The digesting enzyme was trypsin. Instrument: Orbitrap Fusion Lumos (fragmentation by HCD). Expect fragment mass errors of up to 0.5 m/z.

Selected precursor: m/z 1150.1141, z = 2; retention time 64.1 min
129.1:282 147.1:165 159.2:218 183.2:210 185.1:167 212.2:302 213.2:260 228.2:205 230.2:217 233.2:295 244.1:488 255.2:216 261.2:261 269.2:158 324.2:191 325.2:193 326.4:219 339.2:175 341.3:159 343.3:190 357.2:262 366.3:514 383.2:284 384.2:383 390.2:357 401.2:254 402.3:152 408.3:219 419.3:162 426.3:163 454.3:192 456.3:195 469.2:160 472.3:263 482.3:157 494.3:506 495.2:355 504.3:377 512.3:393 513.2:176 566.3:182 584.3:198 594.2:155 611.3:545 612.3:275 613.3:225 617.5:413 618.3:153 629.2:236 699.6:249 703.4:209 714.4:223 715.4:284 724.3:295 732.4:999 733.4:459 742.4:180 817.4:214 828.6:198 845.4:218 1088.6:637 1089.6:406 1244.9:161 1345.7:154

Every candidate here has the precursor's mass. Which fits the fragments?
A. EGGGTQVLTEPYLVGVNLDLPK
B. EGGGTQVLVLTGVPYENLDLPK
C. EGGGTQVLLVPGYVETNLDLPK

B, sequence EGGGTQVLVLTGVPYENLDLPK. The number of matched b and y ions is 9 for A, 12 for B and 9 for C.

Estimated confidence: 0.99
Annotation:
y1-H2O: 129.1
y1: 147.1
a2: 159.2
b3 or y2: 244.1
y3-H2O: 339.2
y3: 357.2
b5-H2O: 384.2
y4-H2O: 454.3
y4: 472.3
b6-H2O: 512.3
b7-H2O: 611.3
b7: 629.2
y6: 699.6
a8: 714.4
b8-H2O: 724.3
b8: 742.4
y7: 828.6
y9: 1088.6
y9 M+1: 1089.6
y12: 1345.7